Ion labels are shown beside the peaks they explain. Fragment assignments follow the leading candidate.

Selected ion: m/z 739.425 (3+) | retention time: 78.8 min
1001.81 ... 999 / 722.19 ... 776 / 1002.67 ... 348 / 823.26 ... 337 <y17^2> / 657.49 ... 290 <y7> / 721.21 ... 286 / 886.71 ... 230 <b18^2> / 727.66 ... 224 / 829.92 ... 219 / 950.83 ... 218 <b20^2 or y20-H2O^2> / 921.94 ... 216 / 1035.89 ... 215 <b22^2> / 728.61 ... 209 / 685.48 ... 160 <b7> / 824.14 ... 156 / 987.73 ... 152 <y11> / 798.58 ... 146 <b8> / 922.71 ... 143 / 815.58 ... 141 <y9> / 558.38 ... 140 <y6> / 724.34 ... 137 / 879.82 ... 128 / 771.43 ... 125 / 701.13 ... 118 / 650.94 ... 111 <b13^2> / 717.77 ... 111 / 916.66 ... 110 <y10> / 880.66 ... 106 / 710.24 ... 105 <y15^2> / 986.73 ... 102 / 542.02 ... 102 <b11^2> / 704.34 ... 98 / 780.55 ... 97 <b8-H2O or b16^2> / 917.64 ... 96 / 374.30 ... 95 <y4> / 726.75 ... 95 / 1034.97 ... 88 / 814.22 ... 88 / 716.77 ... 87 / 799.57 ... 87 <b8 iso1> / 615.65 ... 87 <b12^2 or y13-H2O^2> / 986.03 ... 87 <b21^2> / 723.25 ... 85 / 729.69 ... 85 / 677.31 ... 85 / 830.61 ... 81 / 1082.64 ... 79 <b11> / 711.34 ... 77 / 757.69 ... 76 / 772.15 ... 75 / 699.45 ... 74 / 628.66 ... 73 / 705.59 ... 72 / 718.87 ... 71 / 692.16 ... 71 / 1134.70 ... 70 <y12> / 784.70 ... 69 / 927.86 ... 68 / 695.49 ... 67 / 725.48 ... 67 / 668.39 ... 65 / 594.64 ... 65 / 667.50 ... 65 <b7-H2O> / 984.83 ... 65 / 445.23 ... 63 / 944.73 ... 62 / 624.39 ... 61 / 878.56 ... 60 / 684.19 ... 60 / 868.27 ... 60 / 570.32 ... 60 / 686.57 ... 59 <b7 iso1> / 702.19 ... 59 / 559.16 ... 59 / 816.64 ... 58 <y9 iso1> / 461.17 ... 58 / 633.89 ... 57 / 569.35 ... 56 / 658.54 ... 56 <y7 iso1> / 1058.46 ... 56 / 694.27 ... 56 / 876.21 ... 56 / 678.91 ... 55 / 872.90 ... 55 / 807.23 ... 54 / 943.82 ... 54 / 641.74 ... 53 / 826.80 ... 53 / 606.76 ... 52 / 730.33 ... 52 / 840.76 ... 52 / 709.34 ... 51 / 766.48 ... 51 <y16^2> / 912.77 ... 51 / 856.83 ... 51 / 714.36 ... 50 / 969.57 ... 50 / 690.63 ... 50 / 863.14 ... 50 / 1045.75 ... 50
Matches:
1. IGQSSVIIGNLFATSAVIAGAVK [99%]
Formula: C100H170N26O30
Theoretical neutral mass: 2215.2576 Da
Share of listed intensity explained: 29%
From protein: Polymer-forming protein (SAMN02745229_03304, A0A1M6CB64)
Residues: 288-310

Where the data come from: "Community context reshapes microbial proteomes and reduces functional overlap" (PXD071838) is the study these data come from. Protease for the digest: trypsin. Fragmented by CID. MS2 resolution: low (0.5 m/z tolerance).